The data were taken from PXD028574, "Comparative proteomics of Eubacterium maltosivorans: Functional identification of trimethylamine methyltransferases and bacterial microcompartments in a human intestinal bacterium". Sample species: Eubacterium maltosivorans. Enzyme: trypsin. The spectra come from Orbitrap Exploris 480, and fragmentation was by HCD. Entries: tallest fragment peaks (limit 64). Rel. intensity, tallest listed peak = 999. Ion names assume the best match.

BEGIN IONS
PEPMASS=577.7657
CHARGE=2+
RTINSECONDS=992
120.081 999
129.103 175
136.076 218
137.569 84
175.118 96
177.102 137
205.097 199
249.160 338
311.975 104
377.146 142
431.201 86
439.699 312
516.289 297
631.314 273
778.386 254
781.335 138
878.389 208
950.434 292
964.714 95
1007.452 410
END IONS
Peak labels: 175.118 y1, 516.289 y4, 631.314 y5, 778.386 y6, 950.434 y8, 1007.452 y9, 205.097 b2, 377.146 b4, 177.102 a2, 120.081 immonium F
Assignment: FGGDFDQNVR
Confidence: 99%
Not ruled out: none
Modifications: none; Chemical formula: C50H71N15O17; Calculated mass: 1153.5152 Da; Error: +1.4 ppm; Explained intensity: 64%; Bonds covered: 6 of 9; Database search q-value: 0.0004; From protein: Phytoene desaturase (CPZ25_008615, A0A4P9C799); Location: 330-339; Observed mass: 1153.517 Da